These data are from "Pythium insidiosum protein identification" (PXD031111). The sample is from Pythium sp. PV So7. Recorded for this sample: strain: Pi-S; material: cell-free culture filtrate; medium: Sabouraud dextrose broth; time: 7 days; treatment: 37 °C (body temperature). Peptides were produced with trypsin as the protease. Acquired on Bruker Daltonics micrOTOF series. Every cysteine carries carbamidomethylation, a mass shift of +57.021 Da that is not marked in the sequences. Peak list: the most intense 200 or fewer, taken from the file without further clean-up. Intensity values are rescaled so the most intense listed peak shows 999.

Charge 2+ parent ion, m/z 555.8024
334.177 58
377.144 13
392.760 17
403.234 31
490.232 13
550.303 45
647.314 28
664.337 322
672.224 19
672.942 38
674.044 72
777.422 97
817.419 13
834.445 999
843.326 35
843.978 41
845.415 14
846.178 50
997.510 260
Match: LYGINFDLR, 99%
Molecular formula: C52H79N13O14; Mass error: +3.0 ppm; Intensity explained: 87%; Cleavages seen: 6 of 8; Neutral mass: 1109.590 Da; Residues the ladder does not order: D7-R9
Assignments:
| m/z | ion |
|---|---|
| 403.234 | y3 |
| 550.303 | y4 |
| 664.337 | y5 |
| 777.422 | y6 |
| 834.445 | y7 |
| 997.510 | y8 |
| 334.177 | b3 |
| 647.314 | y5-NH3 |
| 817.419 | y7-NH3 |
| 377.144 | internal NFD |
| 490.232 | internal INFD |